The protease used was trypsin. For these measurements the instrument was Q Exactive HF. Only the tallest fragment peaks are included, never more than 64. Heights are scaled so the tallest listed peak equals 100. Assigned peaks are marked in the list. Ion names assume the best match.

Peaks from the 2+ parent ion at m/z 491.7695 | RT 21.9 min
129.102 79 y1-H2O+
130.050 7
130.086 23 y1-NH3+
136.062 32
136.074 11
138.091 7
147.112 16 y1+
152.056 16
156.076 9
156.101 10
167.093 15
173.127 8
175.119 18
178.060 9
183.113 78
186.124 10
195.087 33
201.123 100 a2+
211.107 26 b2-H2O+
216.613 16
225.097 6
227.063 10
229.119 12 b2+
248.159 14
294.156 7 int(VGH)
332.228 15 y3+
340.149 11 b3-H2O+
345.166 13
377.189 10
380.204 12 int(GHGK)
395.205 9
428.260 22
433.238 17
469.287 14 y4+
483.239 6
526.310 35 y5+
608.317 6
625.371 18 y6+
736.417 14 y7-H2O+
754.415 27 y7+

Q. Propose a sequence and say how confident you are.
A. EVEVGHGKK
How sure: 0.99
Not ruled out: n/a